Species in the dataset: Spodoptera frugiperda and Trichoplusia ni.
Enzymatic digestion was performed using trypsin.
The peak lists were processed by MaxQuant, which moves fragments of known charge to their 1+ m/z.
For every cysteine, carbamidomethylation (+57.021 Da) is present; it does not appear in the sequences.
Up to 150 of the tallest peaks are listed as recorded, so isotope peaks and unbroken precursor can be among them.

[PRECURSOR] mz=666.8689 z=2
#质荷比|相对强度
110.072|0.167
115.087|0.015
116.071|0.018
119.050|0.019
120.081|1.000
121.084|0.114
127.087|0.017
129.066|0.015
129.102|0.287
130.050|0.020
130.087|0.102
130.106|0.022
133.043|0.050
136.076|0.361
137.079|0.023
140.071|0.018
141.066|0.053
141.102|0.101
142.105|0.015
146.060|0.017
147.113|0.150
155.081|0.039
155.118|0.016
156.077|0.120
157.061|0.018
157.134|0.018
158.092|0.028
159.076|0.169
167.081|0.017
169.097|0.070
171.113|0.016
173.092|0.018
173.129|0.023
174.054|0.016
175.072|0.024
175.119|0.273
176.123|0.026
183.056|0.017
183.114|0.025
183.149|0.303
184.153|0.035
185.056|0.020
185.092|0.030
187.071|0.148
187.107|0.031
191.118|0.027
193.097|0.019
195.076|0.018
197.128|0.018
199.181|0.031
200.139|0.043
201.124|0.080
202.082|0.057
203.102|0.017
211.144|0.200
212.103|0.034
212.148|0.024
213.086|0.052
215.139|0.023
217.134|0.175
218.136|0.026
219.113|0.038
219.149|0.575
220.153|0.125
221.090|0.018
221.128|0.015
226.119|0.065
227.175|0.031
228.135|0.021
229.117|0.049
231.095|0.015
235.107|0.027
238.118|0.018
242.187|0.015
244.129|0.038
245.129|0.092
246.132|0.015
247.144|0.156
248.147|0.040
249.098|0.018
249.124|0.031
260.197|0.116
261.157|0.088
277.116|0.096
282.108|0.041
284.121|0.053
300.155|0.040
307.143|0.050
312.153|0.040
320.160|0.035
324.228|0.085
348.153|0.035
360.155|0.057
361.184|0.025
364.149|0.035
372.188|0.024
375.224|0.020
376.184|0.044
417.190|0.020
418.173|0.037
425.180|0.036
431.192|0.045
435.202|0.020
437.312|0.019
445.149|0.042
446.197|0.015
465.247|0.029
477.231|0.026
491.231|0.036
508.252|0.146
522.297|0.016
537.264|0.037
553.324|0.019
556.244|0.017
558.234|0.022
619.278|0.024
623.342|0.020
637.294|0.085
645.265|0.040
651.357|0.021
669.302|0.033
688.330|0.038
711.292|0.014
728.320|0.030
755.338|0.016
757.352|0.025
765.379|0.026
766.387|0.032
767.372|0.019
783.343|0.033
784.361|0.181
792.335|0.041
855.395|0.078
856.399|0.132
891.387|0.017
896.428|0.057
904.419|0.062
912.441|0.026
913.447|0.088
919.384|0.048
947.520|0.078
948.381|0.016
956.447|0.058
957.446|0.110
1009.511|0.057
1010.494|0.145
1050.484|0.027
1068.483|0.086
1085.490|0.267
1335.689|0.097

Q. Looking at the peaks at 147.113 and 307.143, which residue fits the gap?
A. That is a gap of 160.030, so it matches cysteine (C) with carbamidomethylation (residue mass 160.031).

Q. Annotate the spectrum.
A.
147.11: y1
307.14: y2
435.20: y3
669.30: y5
783.34: y6
896.43: y7
1009.51: y8
211.14: b2
324.23: b3
437.31: b4
129.10: y1-H2O
130.09: y1-NH3
417.19: y3-H2O
418.17: y3-NH3
183.15: a2
133.04: C(cam) immonium
136.08: Y immonium
130.11: y1-H2O isotope
137.08: Y immonium isotope
184.15: a2 isotope
212.15: b2 isotope

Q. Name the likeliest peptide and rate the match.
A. LPILLNYAQCK - high, 99%

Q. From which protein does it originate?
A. AH receptor-interacting protein (LOC118281801, A0A9R0E3G2, Spodoptera frugiperda), residues 221 to 231 (shared; other genes: 2).